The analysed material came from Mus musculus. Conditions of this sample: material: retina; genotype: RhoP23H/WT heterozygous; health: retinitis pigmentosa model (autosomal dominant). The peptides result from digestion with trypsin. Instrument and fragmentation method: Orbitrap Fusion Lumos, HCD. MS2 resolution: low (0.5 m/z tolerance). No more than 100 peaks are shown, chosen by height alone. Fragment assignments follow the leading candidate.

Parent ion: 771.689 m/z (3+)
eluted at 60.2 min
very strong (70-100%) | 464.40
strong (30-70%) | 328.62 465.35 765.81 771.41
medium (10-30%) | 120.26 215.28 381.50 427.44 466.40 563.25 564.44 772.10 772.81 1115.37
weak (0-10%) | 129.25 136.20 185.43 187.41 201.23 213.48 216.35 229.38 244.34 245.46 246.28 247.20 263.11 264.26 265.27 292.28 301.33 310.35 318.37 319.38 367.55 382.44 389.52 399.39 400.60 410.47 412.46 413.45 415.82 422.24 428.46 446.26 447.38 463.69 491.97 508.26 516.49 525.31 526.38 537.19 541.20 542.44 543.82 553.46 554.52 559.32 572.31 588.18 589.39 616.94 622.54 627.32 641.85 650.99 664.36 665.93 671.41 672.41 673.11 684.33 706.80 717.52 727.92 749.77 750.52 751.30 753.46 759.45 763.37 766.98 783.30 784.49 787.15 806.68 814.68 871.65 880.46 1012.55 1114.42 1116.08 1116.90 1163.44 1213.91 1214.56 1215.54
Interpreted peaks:
120.26 immonium F
136.20 immonium Y
381.50 y3
382.44 y3 13C
422.24 b3-NH3
537.19 b4-NH3
541.20 y4
589.39 y11^2
Candidate sequences:
1) QYFDFLSAYGAVSQGHC(+57.02)HPK selected as M+1 (45%)
2) QYFDFLSAYGAVSQ(+0.98)GHC(+57.02)HPK (15%)